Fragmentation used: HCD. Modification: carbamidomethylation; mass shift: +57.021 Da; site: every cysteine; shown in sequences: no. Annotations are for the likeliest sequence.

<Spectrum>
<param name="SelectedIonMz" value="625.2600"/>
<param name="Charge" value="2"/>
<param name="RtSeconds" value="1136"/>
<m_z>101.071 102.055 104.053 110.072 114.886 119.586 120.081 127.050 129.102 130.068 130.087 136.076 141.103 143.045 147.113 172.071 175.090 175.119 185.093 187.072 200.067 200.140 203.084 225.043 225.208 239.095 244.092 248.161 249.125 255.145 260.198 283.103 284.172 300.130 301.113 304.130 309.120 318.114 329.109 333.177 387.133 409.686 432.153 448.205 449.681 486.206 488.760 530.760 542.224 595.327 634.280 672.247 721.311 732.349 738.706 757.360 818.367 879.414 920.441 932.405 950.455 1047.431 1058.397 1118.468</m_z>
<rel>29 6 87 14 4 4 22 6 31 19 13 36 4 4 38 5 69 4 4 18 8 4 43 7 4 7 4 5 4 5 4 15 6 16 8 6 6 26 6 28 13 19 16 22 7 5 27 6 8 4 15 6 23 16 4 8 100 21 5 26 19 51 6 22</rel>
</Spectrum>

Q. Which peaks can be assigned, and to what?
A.
  147.113 y1 +K
  333.177 y3 +GE
  448.205 y4 +D
  634.280 y5 +W
  721.311 y6 +S
  818.367 y7 +P
  409.686 y7^2
  932.405 y8 +N
  1047.431 y9 +D
  1118.468 y10 +A
  203.084 b2 +MA
  318.114 b3 +D
  432.153 b4 +N
  129.102 y1-H2O
  130.087 y1-NH3
  175.090 a2
  185.093 internal PS
  187.072 internal AD
  301.113 internal ADN
  102.055 imm(E)
  104.053 imm(M)

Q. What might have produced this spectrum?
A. MADNPSWDGEK
Reliability: 0.99
Runners-up: n/a

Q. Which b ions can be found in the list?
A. b2, b3 and b4.

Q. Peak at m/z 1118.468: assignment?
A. m/z 1118.468, ion y10, the last 10 residues (ADNPSWDGEK), charge 1+.

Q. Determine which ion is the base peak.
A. The annotation at m/z 818.367 is y7, which stands for the last 7 residues (PSWDGEK), charge 1+.

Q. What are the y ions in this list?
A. y1, y3, y4, y5, y6, y7, y8, y9 and y10.